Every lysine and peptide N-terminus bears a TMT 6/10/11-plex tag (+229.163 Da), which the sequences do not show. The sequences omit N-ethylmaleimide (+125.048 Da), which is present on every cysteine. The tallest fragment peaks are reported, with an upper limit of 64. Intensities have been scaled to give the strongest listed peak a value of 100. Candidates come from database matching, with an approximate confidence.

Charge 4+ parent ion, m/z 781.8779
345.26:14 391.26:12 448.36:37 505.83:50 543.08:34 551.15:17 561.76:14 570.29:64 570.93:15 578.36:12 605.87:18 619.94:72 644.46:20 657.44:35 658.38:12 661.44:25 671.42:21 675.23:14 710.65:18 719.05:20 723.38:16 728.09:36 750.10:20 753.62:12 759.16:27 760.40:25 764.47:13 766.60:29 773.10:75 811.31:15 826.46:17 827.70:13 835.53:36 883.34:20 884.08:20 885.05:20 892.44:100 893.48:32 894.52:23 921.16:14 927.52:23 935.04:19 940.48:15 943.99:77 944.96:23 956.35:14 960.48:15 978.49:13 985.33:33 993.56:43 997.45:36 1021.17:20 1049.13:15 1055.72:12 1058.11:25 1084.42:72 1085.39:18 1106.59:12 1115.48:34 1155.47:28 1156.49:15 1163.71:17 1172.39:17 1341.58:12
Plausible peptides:
  LLSTHNDEVTDNTNWASGEDDHVVAR: 99%
Modifications: only the fixed ones | Elemental formula: C128[13C]4H203N38[15N]O49 | Calculated monoisotopic mass: 3123.4696 Da | Error: +4.1 ppm | Cleavages seen: 14 of 25 | Source protein: Peroxisomal membrane protein PEX13 (Pex13, Q9D0K1) | Residues: 255-280 | Protein's organism: Mus musculus
Fragment matches: y3 at 345.26, y7 at 811.31, y8 at 940.48, y9 at 997.45, y10 at 1084.42, y11 at 1155.47, y11++ at 578.36, y12 at 1341.58, y12++ at 671.42, y17++ at 943.99, y18++ at 993.56, y19++ at 1058.11, y20++ at 1115.48, y21++ at 1172.39, b4 at 644.46, b5++ at 391.26, b6++ at 448.36, b7++ at 505.83, b8++ at 570.29, b9++ at 619.94, b13++ at 835.53, b14++ at 892.44, b15++ at 985.33, b16++ at 1021.17, b23+++ at 927.52, b13-H2O++ at 826.46, b14-H2O++ at 883.34, b3 or y10++ at 543.08, b11++ or y13++ at 728.09, y10 13C at 1085.39, y11 13C at 1156.49

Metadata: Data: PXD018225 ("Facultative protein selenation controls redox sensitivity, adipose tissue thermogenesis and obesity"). The sample originates from Mus musculus. For digestion, trypsin was used. Run on LTQ Orbitrap Velos, fragmented with CID. Fragment tolerance: 0.5 m/z.